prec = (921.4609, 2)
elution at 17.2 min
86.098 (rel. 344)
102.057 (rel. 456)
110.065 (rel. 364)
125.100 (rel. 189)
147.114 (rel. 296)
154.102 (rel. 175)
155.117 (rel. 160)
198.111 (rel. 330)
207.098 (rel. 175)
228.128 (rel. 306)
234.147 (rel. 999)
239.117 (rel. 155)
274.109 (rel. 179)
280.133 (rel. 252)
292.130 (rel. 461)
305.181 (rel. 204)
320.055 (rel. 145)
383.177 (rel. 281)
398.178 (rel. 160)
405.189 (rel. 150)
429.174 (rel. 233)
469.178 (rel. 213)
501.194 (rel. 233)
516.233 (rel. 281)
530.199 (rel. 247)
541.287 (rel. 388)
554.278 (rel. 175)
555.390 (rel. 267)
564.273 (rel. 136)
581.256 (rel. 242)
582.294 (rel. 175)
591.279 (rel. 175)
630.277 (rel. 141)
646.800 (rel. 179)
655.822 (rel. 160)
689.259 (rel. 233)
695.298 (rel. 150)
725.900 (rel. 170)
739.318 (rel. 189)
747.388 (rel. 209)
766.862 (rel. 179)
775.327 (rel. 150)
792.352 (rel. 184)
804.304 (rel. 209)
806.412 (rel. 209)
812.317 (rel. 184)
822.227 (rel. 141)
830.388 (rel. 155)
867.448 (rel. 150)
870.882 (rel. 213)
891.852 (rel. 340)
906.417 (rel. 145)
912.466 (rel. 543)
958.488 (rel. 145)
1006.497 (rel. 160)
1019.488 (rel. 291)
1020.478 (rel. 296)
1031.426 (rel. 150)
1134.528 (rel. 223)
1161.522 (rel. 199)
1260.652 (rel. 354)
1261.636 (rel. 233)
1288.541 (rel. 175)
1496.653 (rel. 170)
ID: ETTHIVDASNLENLASK [99%]
Modified residues: none | Formula: C77H128N22O30 | Error: -5.1 ppm | Share of listed intensity explained: 28% | Cleavages seen: 5 of 16 | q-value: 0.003 | Order not fixed by the main ion series: E1-I5, V6-E12, N13-L14
Peak labels:
86.098 (rel. 344) = imm(L/I)
102.057 (rel. 456) = a1
110.065 (rel. 364) = ?
125.100 (rel. 189) = ?
147.114 (rel. 296) = y1
154.102 (rel. 175) = ?
155.117 (rel. 160) = ?
198.111 (rel. 330) = ?
207.098 (rel. 175) = ?
228.128 (rel. 306) = ?
234.147 (rel. 999) = y2
239.117 (rel. 155) = ?
274.109 (rel. 179) = internal-DAS
280.133 (rel. 252) = ?
292.130 (rel. 461) = ?
305.181 (rel. 204) = y3
320.055 (rel. 145) = ?
383.177 (rel. 281) = ?
398.178 (rel. 160) = ?
405.189 (rel. 150) = ?
429.174 (rel. 233) = ?
469.178 (rel. 213) = ?
501.194 (rel. 233) = ?
516.233 (rel. 281) = ?
530.199 (rel. 247) = ?
541.287 (rel. 388) = ?
554.278 (rel. 175) = ?
555.390 (rel. 267) = ?
564.273 (rel. 136) = ?
581.256 (rel. 242) = ?
582.294 (rel. 175) = b5
591.279 (rel. 175) = ?
630.277 (rel. 141) = ?
646.800 (rel. 179) = ?
655.822 (rel. 160) = b12^2
689.259 (rel. 233) = ?
695.298 (rel. 150) = ?
725.900 (rel. 170) = ?
739.318 (rel. 189) = ?
747.388 (rel. 209) = y14-17^2
766.862 (rel. 179) = ?
775.327 (rel. 150) = ?
792.352 (rel. 184) = ?
804.304 (rel. 209) = ?
806.412 (rel. 209) = ?
812.317 (rel. 184) = ?
822.227 (rel. 141) = ?
830.388 (rel. 155) = ?
867.448 (rel. 150) = ?
870.882 (rel. 213) = ?
891.852 (rel. 340) = ?
906.417 (rel. 145) = ?
912.466 (rel. 543) = precursor-18^2
958.488 (rel. 145) = y9-17
1006.497 (rel. 160) = ?
1019.488 (rel. 291) = ?
1020.478 (rel. 296) = ?
1031.426 (rel. 150) = ?
1134.528 (rel. 223) = ?
1161.522 (rel. 199) = ?
1260.652 (rel. 354) = y12
1261.636 (rel. 233) = y12 isotope
1288.541 (rel. 175) = ?
1496.653 (rel. 170) = ?

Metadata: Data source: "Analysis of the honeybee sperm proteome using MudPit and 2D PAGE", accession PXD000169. This one is from Apis mellifera. The sample: material: sperm; time: adult male, 2-3 weeks after emergence; method: MudPIT, strong cation exchange then C18, Agilent QTOF. The digest was prepared with trypsin.